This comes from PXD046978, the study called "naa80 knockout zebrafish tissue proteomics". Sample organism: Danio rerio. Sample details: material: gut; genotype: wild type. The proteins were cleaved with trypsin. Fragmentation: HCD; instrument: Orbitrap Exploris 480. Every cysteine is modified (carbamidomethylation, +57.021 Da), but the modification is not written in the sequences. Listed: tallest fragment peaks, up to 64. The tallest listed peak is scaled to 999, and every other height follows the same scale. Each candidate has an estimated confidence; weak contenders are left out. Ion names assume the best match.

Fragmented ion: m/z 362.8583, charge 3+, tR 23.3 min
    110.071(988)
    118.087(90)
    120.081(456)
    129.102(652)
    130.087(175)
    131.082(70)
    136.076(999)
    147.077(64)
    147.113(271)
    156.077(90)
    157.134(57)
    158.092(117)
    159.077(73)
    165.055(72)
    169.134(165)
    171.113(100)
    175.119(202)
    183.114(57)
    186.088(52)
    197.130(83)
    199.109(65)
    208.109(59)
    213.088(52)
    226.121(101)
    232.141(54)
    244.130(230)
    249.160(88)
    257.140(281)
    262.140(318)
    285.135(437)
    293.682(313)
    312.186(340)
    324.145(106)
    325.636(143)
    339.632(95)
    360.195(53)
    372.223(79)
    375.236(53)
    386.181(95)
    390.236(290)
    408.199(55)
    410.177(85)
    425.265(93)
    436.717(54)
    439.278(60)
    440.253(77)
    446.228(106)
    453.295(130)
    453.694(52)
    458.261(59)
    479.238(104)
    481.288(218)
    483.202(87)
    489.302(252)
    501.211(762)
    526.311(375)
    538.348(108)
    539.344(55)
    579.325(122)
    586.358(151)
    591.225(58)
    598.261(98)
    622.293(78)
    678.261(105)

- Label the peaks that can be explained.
  110.071 imm(H); 120.081 imm(F); 129.102 y1-H2O; 130.087 y1-NH3; 147.113 y1; 169.134 int(PV-CO); 197.130 int(PV); 213.088 int(DP); 244.130 y2-H2O; 257.140 a2; 262.140 y2; 285.135 b2; 293.682 y5++; 372.223 y3-H2O; 386.181 b3; 390.236 y3; 440.253 int(DPVK); 483.202 b4-H2O; 489.302 y4; 501.211 b4; 586.358 y5; 598.261 b5

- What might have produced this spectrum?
  1) HFTDPVKDK (prob. 99%)

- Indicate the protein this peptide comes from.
  Lipase maturation factor (lmf2b, F1Q4Q4), residues 559 to 567.

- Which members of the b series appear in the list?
  b2, b3, b4 and b5.

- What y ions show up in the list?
  y1, y2, y3, y4 and y5.

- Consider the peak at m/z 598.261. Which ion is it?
  The identity of the m/z 598.261 peak is b5: the first 5 residues (HFTDP), charge 1+.